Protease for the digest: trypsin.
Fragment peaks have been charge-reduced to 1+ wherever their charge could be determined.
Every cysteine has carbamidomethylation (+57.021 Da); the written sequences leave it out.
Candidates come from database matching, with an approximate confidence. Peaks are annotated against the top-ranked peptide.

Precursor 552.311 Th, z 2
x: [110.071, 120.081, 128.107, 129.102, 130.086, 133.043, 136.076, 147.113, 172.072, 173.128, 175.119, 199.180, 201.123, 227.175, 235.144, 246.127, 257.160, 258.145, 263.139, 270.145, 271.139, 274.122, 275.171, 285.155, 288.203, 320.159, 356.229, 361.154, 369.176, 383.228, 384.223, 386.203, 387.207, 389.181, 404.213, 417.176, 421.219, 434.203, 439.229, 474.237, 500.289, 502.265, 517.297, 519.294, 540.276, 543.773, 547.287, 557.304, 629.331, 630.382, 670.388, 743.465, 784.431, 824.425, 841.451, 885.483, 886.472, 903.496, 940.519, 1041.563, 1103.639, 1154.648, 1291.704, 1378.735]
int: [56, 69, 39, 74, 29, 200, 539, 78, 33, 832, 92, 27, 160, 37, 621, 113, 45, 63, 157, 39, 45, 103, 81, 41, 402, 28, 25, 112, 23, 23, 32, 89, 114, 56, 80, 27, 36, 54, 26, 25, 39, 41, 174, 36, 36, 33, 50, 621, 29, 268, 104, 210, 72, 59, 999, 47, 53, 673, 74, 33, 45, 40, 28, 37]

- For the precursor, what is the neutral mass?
  (m/z − 1.00728) × 2 = 1102.607 Da.

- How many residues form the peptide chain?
  Residues: 9.

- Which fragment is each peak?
  - 147.113: y1 +K
- 275.171: y2 +Q
- 404.213: y3 +E
- 517.297: y4 +L
- 630.382: y5 +L
- 743.465: y6 +L
- 903.496: y7 +C
- 201.123: b2 +SI
- 361.154: b3 +C
- 474.237: b4 +L
- 129.102: y1-H2O
- 130.086: y1-NH3
- 257.160: y2-H2O
- 258.145: y2-NH3
- 386.203: y3-H2O
- 885.483: y7-H2O
- 886.472: y7-NH3
- 173.128: a2
- 387.207: internal ICL
- 500.289: internal ICLL
- 133.043: immonium C(cam)

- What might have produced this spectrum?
  * SICLLLEQK (secure, 99%)

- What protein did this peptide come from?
  Uncharacterized protein LOC104226727 (LOC104226727, A0A1U7WS65, Nicotiana sylvestris), residues 695 to 703; the same sequence is also encoded elsewhere (other genes: 1).

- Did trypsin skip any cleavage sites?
  No site was missed.

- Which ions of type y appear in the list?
  y1, y2, y3, y4, y5, y6 and y7.

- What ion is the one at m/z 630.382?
  Identity of m/z 630.382: y5 - the last 5 residues (LLEQK), charge 1+.